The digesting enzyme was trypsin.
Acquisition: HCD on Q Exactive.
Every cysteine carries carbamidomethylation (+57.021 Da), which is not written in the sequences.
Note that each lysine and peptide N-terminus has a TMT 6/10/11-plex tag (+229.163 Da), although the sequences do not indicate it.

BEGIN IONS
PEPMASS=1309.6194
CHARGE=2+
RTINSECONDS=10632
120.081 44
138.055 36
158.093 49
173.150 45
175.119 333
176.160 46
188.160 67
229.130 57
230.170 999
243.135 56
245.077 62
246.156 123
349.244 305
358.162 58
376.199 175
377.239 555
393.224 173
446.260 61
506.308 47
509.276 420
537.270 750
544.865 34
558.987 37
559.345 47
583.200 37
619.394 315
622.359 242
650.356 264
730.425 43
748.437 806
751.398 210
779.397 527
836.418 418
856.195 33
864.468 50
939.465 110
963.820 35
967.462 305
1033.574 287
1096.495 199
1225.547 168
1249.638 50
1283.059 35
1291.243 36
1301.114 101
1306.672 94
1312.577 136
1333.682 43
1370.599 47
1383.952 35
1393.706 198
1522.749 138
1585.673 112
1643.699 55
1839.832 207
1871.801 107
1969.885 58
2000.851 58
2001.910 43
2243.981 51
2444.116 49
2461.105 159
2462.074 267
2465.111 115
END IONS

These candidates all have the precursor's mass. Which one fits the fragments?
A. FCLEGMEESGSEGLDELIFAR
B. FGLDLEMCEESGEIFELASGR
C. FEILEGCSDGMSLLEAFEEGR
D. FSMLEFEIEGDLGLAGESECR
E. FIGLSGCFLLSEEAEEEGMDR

Option A.

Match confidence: 99%
Fragment assignments:
175.119 y1
246.156 y2
393.224 y3
506.308 y4
619.394 y5
748.437 y6
1033.574 y9
1249.638 y11
1306.672 y12
1393.706 y13
1522.749 y14
1839.832 y17
377.239 b1
537.270 b2
650.356 b3
779.397 b4
836.418 b5
967.462 b6
1096.495 b7
1225.547 b8
1312.577 b9
1585.673 b12
2444.116 b20
158.093 y1-NH3
229.130 y2-NH3
376.199 y3-NH3
730.425 y6-H2O
349.244 a1
509.276 a2
622.359 a3
751.398 a4
939.465 a6
1301.114 p-NH3(2+)
243.135 internal LE
245.077 internal DE
358.162 internal LDE
120.081 imm(F)
230.170 cleaved tag